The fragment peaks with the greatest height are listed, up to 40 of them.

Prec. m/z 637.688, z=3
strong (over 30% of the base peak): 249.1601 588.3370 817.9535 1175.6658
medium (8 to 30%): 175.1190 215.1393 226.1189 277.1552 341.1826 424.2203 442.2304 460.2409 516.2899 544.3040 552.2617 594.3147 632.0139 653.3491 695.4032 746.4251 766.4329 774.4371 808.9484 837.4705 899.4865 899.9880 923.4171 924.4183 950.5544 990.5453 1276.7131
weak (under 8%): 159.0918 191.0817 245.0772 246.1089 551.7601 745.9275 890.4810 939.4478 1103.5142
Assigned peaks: y1 = 175.1190, internal TL = 215.1393, internal PQ = 226.1189, internal SGT = 246.1089, a2 = 249.1601, b2 = 277.1552, y4 = 516.2899, y10(2+) = 588.3370, precursor-NH3(3+) = 632.0139, y5 = 653.3491, y12(2+) = 695.4032, y13(2+) = 745.9275, y13(2+) isotope = 746.4251, y6 = 766.4329, y14(2+) = 774.4371, y15-H2O(2+) = 808.9484, y15(2+) = 817.9535, y7 = 837.4705, y16-H2O(2+) = 890.4810, y16(2+) = 899.4865, y16(2+) isotope = 899.9880, y8 = 950.5544, y10 = 1175.6658, y11 = 1276.7131
Peptide call: IYSGTLTPQLAIHNINR
Match confidence: very strong
Could also be: -
Modifications: none
Elemental formula: C85H139N25O25
Matched intensity: 78%
Backbone bonds with an ion: 13 of 16
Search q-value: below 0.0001
Residues whose order the peaks leave open: P8-Q9, N14-N16

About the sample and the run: Sample: Cricetulus griseus. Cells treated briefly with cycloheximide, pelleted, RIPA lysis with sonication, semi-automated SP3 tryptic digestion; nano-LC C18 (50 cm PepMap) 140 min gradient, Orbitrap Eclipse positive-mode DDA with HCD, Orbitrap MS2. Enzyme used for proteolysis: trypsin. The spectra come from Orbitrap Eclipse, and fragmentation was by HCD.